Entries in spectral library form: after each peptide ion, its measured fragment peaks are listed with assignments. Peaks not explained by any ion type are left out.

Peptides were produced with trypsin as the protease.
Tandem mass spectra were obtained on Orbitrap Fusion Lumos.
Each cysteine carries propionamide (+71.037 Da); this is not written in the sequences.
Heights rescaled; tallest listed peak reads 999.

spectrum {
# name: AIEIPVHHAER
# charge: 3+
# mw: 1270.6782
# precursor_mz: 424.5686
157.1340 <999> [a2] 158.0924 <23> [y1-NH3] 169.1340 <204> [internal-PV-CO]
175.1194 <217> [y1] 185.1290 <211> [b2] 197.1290 <129> [internal-PV]
215.1396 <457> [internal-IE-CO] 237.1359 <37> [internal-VH] 243.1348 <127> [internal-IE]
256.6330 <90> [y4++] 275.1265 <43> [internal-HH] 304.1625 <44> [y2]
314.1724 <50> [b3] 325.1627 <604> [y5++] 334.1883 <72> [internal-PVH]
374.6971 <124> [y6++] 375.1995 <222> [y3] 479.7639 <56> [y8++]
480.2673 <56> [y8++ iso1] 495.2299 <27> [y4-NH3] 512.2576 <463> [y4]
535.2808 <52> [y9-H2O++] 535.7795 <65> [y9-NH3++] 632.2883 <37> [y5-NH3]
649.3167 <434> [y5] 748.3829 <132> [y6] 845.4359 <507> [y7]
}
Certainty: high

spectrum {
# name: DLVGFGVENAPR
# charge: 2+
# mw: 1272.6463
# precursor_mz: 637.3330
120.0806 <74> [imm. F] 129.1024 <52> [internal-VG-CO] 157.0979 <46> [internal-VG]
201.1237 <586> [a2] 229.1186 <742> [b2] 255.1467 <48> [y2-NH3]
272.1720 <109> [y2] 328.1848 <76> [b3] 343.2066 <53> [y3]
385.2069 <109> [b4] 445.2303 <77> [y8++] 457.2508 <99> [y4]
586.2958 <249> [y5] 685.3689 <107> [y6] 742.3854 <671> [y7]
889.4524 <268> [y8] 946.4731 <999> [y9] 1045.5459 <183> [y10]
}
Certainty: high

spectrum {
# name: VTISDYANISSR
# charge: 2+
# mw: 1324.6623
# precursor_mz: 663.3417
173.1286 <239> [a2] 175.1189 <56> [y1] 183.1140 <146> [b2-H2O]
187.1444 <156> [internal-TI-CO] 201.1235 <282> [b2] 215.1399 <54> [internal-TI]
296.1976 <123> [b3-H2O] 349.1865 <117> [y3] 576.3057 <79> [y5]
647.3521 <212> [y6] 810.4127 <281> [y7] 925.4377 <257> [y8]
995.4545 <64> [y9-NH3] 1012.4689 <999> [y9] 1125.5494 <364> [y10]
}
Certainty: high

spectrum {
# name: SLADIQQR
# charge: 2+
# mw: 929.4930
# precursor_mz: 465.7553
173.1285 <999> [a2] 175.1191 <81> [y1] 201.1235 <281> [b2]
431.2366 <93> [y3] 544.3203 <284> [y4] 659.3461 <318> [y5]
730.3829 <781> [y6]
}
Certainty: high

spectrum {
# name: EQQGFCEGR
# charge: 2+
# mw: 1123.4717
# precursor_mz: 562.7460
120.0806 <88> [imm. F] 175.1186 <77> [y1] 230.1145 <57> [a2]
232.1407 <368> [y2] 240.0981 <411> [b2-H2O] 241.0824 <59> [b2-NH3]
258.1090 <164> [b2] 361.1850 <197> [y3] 368.1574 <157> [b3-H2O]
489.2197 <70> [y8-H2O++] 535.2299 <528> [y4] 682.3014 <265> [y5]
739.3204 <999> [y6] 867.3778 <467> [y7]
}
Certainty: high